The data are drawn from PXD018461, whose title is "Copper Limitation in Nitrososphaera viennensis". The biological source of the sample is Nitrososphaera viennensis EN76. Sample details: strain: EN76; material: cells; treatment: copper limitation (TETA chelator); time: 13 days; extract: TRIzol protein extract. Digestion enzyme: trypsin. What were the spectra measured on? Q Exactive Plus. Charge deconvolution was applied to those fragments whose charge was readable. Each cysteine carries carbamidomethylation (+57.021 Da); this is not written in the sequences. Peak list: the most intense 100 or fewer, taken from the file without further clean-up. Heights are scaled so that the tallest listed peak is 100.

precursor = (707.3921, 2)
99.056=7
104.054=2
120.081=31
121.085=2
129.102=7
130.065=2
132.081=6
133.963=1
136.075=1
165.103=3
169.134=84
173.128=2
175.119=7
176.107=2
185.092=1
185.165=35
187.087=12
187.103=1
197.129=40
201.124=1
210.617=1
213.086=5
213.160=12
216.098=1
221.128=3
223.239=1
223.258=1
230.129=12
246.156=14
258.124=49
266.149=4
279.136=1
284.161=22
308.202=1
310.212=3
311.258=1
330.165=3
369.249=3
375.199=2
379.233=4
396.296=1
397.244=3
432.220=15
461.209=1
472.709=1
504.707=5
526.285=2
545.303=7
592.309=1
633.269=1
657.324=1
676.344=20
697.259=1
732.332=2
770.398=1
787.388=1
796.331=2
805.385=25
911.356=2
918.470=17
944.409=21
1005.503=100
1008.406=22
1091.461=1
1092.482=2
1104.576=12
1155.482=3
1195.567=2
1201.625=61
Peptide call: LVPVSLEMLGEAR
How sure: 99%
PTMs: none
Theoretical neutral mass: 1412.7697 Da
Precursor mass error: -0.1 ppm
Bond coverage: 11 of 12
Measured neutral mass: 1412.770 Da
Order taken from the database: L1-V2
Fragment assignments: 104.05 imm. M; 169.13 int(VP-28); 173.13 int(SL-28); 175.12 y1; 185.17 a2; 197.13 int(VP); 201.12 int(SL); 213.16 b2; 246.16 y2; 266.15 int(PVS-18); 284.16 int(PVS); 310.21 b3; 330.17 y6-17^2; 375.20 y3; 397.24 int(PVSL); 432.22 y4; 461.21 int(SLEM); 526.29 int(PVSLE); 545.30 y5; 592.31 y11-18^2; 657.32 int(PVSLEM); 676.34 y6; 805.39 y7; 918.47 y8; 1005.50 y9; 1104.58 y10; 1201.63 y11